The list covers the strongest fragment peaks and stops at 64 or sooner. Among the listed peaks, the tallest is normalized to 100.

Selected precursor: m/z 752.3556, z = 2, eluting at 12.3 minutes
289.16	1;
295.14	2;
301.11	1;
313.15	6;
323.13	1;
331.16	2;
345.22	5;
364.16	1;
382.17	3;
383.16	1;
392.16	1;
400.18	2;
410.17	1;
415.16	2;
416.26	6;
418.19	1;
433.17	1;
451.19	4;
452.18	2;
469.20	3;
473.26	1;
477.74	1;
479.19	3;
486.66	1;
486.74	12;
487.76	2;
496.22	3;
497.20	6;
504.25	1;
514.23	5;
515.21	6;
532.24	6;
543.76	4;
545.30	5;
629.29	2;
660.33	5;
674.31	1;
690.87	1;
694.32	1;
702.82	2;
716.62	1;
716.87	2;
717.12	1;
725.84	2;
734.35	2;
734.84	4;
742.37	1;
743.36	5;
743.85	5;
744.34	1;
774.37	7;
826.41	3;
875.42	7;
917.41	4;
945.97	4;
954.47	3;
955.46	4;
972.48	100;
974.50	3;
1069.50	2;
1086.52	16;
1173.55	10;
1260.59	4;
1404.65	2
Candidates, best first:
#1 VGSSSNPTNDEAGIR - 99%
PTMs: none
Calculated mass: 1502.6961 Da
Explained intensity: 74%
Bond coverage: 12 of 14
Source protein: Lipoprotein (MXAN_0962, Q1DDQ0)
Organism: Myxococcus xanthus
Fragment ions:
  313.15 b4-H2O
  331.16 b4
  345.22 y3
  400.18 b5-H2O
  416.26 y4
  418.19 b5
  477.74 y9-H2O++
  486.74 y9++
  514.23 b6-H2O
  515.21 b6-NH3
  532.24 b6
  543.76 y10++
  545.30 y5
  629.29 b7
  660.33 y6
  674.31 y13++
  702.82 y14++
  743.36 precursor-H2O++
  743.85 precursor-NH3++
  774.37 y7
  875.42 y8
  954.47 y9-H2O
  972.48 y9
  1069.50 y10-NH3
  1086.52 y10
  1173.55 y11
  1260.59 y12
  1404.65 y14

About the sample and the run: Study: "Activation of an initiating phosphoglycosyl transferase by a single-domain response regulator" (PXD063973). This one is from Myxococcus xanthus DK 1622. Recorded for this sample: strain: DK1622 background; material: cells. The proteins were cleaved with trypsin. MS2 spectra: HCD, acquired on Orbitrap Exploris 480.